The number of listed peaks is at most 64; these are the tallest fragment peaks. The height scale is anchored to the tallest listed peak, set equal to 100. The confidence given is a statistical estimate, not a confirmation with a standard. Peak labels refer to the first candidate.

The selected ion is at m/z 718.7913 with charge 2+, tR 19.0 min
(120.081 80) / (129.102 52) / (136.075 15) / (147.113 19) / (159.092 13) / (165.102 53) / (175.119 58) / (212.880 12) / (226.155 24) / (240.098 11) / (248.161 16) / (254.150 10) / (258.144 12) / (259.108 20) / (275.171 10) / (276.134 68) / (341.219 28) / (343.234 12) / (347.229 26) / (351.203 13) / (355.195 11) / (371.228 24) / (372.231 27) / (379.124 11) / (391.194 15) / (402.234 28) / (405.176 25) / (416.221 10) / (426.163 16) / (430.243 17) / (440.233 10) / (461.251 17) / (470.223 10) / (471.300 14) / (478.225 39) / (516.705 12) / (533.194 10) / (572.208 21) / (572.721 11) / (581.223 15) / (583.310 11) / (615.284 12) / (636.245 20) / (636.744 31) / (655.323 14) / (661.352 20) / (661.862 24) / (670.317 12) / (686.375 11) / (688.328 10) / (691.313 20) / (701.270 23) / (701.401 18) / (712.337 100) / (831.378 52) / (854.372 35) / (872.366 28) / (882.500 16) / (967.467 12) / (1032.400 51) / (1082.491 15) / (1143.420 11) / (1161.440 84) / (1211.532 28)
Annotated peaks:
- y6, 712.337
- y9, 1161.440
- imm F, 120.081
- b2, 276.134
- y1, 175.119
- y8, 1032.400
- y4, 478.225
- y10-NH3++, 636.744
- y7, 872.366
- b3, 405.176
- b2-NH3, 259.108
- y10-H2O++, 636.245
- y3, 391.194
- y9++, 581.223
- y5, 615.284
- y8++, 516.705
- y9-H2O, 1143.420
Match: FQEC(+57.02)C(+57.02)PHSTDR
Match confidence: confident
Mods: carbamidomethylation on C4 and carbamidomethylation on C5 | Monoisotopic mass: 1435.5609 Da | Explained intensity: 43% | Observed mass: 1435.568 Da | Termini: one end was not made by the enzyme | Residues whose order the peaks leave open: F1-Q2, T9-D10

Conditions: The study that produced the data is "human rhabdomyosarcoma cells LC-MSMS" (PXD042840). The sample comes from Homo sapiens. The proteins were cleaved with trypsin. Spectra were acquired by HCD fragmentation; the instrument was Q Exactive HF.